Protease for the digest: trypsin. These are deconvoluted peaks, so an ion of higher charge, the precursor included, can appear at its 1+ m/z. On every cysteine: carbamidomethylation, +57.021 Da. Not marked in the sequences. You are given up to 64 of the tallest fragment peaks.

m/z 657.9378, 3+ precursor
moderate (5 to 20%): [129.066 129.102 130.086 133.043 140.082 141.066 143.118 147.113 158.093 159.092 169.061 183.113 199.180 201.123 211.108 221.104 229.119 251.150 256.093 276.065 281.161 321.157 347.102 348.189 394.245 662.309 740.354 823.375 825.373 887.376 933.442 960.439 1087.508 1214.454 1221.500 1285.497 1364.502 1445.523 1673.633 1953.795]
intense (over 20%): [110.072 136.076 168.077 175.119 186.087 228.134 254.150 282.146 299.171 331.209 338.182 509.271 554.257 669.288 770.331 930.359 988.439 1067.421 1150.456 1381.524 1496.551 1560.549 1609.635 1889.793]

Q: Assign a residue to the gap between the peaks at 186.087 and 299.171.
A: The spacing of 113.084 matches leucine or isoleucine (L/I), whose residue mass is 113.084.

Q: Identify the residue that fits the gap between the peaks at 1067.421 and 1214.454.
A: Difference 147.033, in line with methionine (M) with oxidation (residue mass 147.035).

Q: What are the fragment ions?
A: 175.119 = y1 | 338.182 = y2 | 554.257 = y4 | 669.288 = y5 | 770.331 = y6 | 930.359 = y7 | 1067.421 = y8 | 1214.454 = y9 | 1285.497 = y10 | 1445.523 = y11 | 1560.549 = y12 | 1673.633 = y13 | 186.087 = b2 | 299.171 = b3 | 321.157 = y2-NH3 | 1150.456 = y9-CH4SO | 1221.500 = y10-CH4SO | 1381.524 = y11-CH4SO | 1496.551 = y12-CH4SO | 1609.635 = y13-CH4SO | 168.077 = b2-H2O | 169.061 = b2-NH3 | 281.161 = b3-H2O | 282.146 = b3-NH3 | 394.245 = b4-H2O | 509.271 = b5-H2O | 887.376 = b8-H2O | 158.093 = a2 | 201.123 = internal-LD-CO | 229.119 = internal-LD | 276.065 = internal-DC | 347.102 = internal-DCA | 110.072 = imm(H) | 133.043 = imm(C(cam)) | 136.076 = imm(Y)

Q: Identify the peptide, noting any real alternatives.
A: {"QGILDCAM[Oxidation]HCTDSEYR": "very high"}

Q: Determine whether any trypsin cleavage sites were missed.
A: No, none.

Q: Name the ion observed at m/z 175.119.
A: mz=175.119; ion=y1; description=the last residue (R), charge 1+

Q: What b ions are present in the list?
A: b2 and b3.